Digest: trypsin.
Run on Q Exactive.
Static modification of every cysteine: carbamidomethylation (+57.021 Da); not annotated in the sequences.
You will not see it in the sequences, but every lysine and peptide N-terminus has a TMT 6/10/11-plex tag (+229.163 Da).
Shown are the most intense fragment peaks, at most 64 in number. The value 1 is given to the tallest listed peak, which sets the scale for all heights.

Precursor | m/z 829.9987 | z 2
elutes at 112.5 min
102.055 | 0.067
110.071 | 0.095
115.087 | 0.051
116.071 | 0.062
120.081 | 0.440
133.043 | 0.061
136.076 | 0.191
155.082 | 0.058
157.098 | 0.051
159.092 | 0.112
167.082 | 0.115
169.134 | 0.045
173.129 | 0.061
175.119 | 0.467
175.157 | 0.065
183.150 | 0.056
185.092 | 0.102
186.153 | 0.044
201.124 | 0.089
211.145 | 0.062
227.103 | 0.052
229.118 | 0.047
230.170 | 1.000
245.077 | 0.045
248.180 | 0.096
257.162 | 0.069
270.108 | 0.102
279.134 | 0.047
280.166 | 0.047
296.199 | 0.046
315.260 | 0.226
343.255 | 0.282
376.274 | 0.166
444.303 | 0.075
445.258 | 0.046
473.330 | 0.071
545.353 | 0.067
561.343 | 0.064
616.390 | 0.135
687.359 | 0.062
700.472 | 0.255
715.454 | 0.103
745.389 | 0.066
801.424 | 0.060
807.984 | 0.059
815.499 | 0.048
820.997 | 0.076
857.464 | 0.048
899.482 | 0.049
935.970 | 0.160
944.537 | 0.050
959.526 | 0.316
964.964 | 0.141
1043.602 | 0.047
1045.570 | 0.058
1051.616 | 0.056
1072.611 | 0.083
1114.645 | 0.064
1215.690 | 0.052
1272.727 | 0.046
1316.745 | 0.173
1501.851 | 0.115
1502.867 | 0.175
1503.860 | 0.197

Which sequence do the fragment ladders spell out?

The 2+ precursor ion, m/z 829.9987, has neutral mass 1657.983 Da.

y ladder as read from the C-terminus, with water plus a proton (19.018) as the base:
y1 175.119: +156.101 = R
y? 700.472: +525.353 = an open gap
y? 815.499: +115.027 = D
y? 944.537: +129.038 = E
y? 1043.602: +99.065 = V
y? 1114.645: +71.043 = A
y? 1215.690: +101.045 = T
y? 1316.745: +101.055 = T
The gap from the last y ion to the whole peptide (MH+) is 342.25, which corresponds to L/I with the terminal +229.16

The b ladder begins at 1.007 (a proton) and is read from the N-terminus:
b1 343.255: +342.248 = L/I with the terminal +229.16
b2 444.303: +101.048 = T
b3 545.353: +101.050 = T
b4 616.390: +71.037 = A
b5 715.454: +99.064 = V
b7 959.526: +244.072 = a gap that could be D + E, or M(+15.99) + P
b8 1072.611: +113.085 = L/I
b10 1272.727: +200.116 = a gap that could be L/I + S, or T + V
Step from the final b ion to the whole peptide (MH+ - H2O): 368.25 = an open gap

Given the precursor mass, the b ion at 1272.727 and the y ion at 175.119 break bonds that are 212.15 apart: a gap that could be L/I + V

Together the steps give LTTAVEDL(200.116 Da)(212.15 Da)R, with each open stretch written as its mass. Leu and Ile weigh the same, so both are written L.

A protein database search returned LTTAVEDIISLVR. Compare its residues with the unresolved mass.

- IS: calculated 200.116, observed 200.116
- LV: calculated 212.152, observed 212.15
Calculated mass 1657.982 Da; observed 1657.983 Da.

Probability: 0.99
Marked peaks: 102.06 -> imm E, 175.12 -> y1+, 230.17 -> whole tag, 257.16 -> y2-NH3+, 315.26 -> a1+, 343.26 -> b1+, 444.30 -> b2+, 545.35 -> b3+, 616.39 -> b4+, 700.47 -> y6+, 715.45 -> b5+, 815.50 -> y7+, 821.00 -> prec-H2O++, 944.54 -> y8+, 959.53 -> b7+, 1043.60 -> y9+, 1072.61 -> b8+, 1114.65 -> y10+, 1215.69 -> y11+, 1272.73 -> b10+, 1316.75 -> y12+